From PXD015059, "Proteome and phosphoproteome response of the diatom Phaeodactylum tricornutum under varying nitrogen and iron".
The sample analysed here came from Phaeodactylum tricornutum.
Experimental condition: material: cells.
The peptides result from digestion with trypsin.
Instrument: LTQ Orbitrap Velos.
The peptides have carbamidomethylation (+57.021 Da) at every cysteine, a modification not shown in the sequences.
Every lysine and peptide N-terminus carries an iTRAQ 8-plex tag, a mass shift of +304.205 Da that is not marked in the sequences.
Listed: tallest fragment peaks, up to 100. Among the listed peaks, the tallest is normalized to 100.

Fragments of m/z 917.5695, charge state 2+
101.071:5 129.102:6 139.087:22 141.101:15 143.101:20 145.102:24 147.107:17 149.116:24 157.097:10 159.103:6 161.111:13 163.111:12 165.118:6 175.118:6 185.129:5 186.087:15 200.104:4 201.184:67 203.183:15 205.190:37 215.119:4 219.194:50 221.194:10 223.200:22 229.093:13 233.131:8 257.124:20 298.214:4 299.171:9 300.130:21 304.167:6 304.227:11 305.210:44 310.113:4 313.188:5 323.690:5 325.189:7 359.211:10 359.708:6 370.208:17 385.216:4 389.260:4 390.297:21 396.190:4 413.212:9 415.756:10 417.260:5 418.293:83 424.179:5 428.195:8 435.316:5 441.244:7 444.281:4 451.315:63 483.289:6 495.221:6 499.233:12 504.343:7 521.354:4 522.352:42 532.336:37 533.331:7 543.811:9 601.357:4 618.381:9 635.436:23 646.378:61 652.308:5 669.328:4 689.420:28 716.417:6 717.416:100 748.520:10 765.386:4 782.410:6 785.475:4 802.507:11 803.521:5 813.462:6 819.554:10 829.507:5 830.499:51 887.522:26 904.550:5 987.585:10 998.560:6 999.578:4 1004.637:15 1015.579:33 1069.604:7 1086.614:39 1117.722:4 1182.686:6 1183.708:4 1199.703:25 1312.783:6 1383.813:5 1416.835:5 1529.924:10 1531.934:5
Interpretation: INNAIGQALLAK, probability 99%
Modified residues: only the fixed ones
Molecular formula: C68[13C]14H144N22[15N]2O22
Monoisotopic mass: 1833.1297 Da
Precursor mass error: -2.9 ppm
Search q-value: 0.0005
Protein: tryptophan synthase (PTTT1_LOCUS4476, A0A8J9X0N1)
Residues: 100-111
Protein's organism: Phaeodactylum tricornutum
Neutral mass: 1833.124 Da
Annotated peaks:
451.32 y1
522.35 y2
635.44 y3
748.52 y4
819.55 y5
1004.64 y7
1117.72 y8
1416.84 y11
418.29 b1
532.34 b2
646.38 b3
717.42 b4
830.50 b5
887.52 b6
1015.58 b7
1086.61 b8
1199.70 b9
1312.78 b10
1383.81 b11
998.56 b7-NH3
390.30 a1
504.34 a2
618.38 a3
689.42 a4
802.51 a5
987.59 a7
185.13 internal-AI
186.09 internal-NA
200.10 internal-QA
229.09 internal-NN
257.12 internal-GQA
299.17 internal-NAI
300.13 internal-NNA
313.19 internal-QAL
370.21 internal-AIGQ
413.21 internal-NNAI
101.07 Imm-Q
305.21 cleaved tag